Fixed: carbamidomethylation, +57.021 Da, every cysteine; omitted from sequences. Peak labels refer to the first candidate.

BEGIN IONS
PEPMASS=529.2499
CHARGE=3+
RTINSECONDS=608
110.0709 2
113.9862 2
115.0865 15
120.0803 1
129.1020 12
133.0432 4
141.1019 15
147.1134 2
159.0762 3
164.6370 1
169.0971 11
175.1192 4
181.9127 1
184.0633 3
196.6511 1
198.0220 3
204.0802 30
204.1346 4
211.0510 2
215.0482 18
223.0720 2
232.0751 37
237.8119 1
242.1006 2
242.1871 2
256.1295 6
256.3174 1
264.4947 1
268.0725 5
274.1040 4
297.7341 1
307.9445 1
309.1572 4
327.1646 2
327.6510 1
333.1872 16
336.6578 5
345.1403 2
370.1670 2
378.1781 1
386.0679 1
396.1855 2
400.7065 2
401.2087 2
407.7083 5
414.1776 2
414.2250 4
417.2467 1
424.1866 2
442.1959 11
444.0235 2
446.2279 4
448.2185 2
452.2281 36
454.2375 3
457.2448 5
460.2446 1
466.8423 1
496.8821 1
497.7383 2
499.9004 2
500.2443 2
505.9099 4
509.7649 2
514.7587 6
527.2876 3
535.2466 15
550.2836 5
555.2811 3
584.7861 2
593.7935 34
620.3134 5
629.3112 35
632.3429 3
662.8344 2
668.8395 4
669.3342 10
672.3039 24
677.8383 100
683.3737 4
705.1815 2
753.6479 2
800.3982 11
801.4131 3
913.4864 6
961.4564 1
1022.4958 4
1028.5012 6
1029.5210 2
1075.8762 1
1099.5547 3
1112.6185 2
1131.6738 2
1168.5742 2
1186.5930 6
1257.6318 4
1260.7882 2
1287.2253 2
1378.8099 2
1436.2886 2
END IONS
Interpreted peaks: y1 +R = 175.12; y3 +GT = 333.19; y4 +D = 448.22; y5 +S = 535.25; y6 +H = 672.30; y6 2+ = 336.66; y7 +K = 800.40; y7 2+ = 400.71; y8 +L = 913.49; y8 2+ = 457.24; y9 +D = 1028.50; y9 2+ = 514.76; y10 +A = 1099.55; y10 2+ = 550.28; y11 +S = 1186.59; y11 2+ = 593.79; y12 +A = 1257.63; y12 2+ = 629.31; y13 2+ +P = 677.84; y13 3+ = 452.23; b2 +AC = 232.08; y6-H2O 2+ = 327.65; y11-H2O = 1168.57; y11-H2O 2+ = 584.79; y12-H2O 2+ = 620.31; y13-H2O 2+ = 668.84; y13-NH3 2+ = 669.33; a2 = 204.08; internal PA-CO = 141.10; internal AS = 159.08; internal PA = 169.10; internal LK = 242.19; internal PAS = 256.13; internal SAD = 274.10; internal PASA = 327.16; internal ASAD = 345.14; internal PASAD = 442.20; internal PASADL = 555.28; immonium H = 110.07; immonium C(cam) = 133.04
Best hit: ACPASADLKHSDGTR
Reliability: high
Modified residues: only the fixed ones | Elemental formula: C63H104N22O24S | Mass error: -2.3 ppm | Explained intensity: 74% | Protein: Syncollin (SYCN, Q0VAF6) | Residues: 22-36 | Neutral mass: 1584.728 Da | Order not shown by the fragments: A1-C2, G13-T14

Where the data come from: The specimen is from Homo sapiens. The experiment used HCD for fragmentation.